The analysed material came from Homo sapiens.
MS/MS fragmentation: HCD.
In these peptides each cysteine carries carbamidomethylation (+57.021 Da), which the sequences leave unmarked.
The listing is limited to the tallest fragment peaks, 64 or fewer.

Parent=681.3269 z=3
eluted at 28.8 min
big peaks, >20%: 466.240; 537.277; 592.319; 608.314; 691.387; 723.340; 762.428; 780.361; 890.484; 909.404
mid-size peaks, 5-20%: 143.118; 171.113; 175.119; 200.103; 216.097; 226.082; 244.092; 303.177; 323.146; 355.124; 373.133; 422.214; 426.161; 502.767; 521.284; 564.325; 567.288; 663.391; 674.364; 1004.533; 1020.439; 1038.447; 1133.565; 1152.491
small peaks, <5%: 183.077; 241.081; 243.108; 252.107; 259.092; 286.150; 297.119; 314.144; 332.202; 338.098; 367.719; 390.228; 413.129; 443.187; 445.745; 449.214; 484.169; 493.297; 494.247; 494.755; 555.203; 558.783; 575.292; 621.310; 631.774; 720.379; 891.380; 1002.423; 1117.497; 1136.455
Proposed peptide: GLVNHAVAQNEEGDAAYQR [0.99]
Elemental formula: C85H132N28O31 | Calculated monoisotopic mass: 2040.9613 Da | Mass error: -1.2 ppm | Cleavages seen: 15 of 18 | Protein: Enoyl-CoA hydratase domain-containing protein 2, mitochondrial (ECHDC2, Q86YB7) | Protein positions: 205-223 | Organism: Homo sapiens
Peak annotations: 175.119: y1 +R, 303.177: y2 +Q, 466.240: y3 +Y, 537.277: y4 +A, 608.314: y5 +A, 723.340: y6 +D, 780.361: y7 +G, 909.404: y8 +E, 1038.447: y9 +E, 1152.491: y10 +N, 171.113: b2 +GL, 521.284: b5 +VNH, 592.319: b6 +A, 691.387: b7 +V, 762.428: b8 +A, 890.484: b9 +Q, 445.745: b9 2+, 1004.533: b10 +N, 502.767: b10 2+, 1133.565: b11 +E, 567.288: b11 2+, 286.150: y2-NH3, 449.214: y3-NH3, 1020.439: y9-H2O, 631.774: y11-H2O 2+, 575.292: b6-NH3, 674.364: b7-NH3, 143.118: a2, 564.325: a6, 663.391: a7, 200.103: internal AQ, 216.097: internal NE-CO, 226.082: internal NE-H2O, 241.081: internal EE-H2O, 243.108: internal QN, 244.092: internal NE, 252.107: internal NH, 259.092: internal EE, 314.144: internal AQN, 323.146: internal NHA, 355.124: internal NEE-H2O, 373.133: internal NEE, 422.214: internal VNHA, 443.187: internal AQNE